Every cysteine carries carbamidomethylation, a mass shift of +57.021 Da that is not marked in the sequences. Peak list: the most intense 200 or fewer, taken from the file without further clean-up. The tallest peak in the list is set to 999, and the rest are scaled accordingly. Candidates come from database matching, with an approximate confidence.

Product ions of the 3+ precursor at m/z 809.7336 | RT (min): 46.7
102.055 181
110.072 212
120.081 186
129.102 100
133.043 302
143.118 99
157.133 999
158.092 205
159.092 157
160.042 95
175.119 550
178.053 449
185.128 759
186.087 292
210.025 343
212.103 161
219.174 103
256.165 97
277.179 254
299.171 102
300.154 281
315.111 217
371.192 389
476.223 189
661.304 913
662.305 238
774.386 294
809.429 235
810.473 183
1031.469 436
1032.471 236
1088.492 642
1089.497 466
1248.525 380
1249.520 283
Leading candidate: ALADIGGIVLANACGPCIGQWDR - 90%
Modified residues: only the fixed ones
Molecular formula: C104H167N31O32S2
Error: -1.9 ppm
Order taken from the database: A1-L2, I5-A13, P16-C17, G19-Q20, W21-D22
Peak identities: y1 = 175.119, y3 = 476.223, y5 = 661.304, y6 = 774.386, y8 = 1031.469, y9 = 1088.492, y10 = 1248.525, b2 = 185.128, b3 = 256.165, b4 = 371.192, y1-NH3 = 158.092, a2 = 157.133, int AN = 186.087, int LAN = 299.171, int LAD = 300.154, int CGP = 315.111, immonium C(cam) = 133.043, immonium W = 159.092, y5+i = 662.305, y8+i = 1032.471, y9+i = 1089.497, y10+i = 1249.520

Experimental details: Sample: Macrostomum lignano. Protein digestion was performed with trypsin. Setup: Q Exactive, HCD.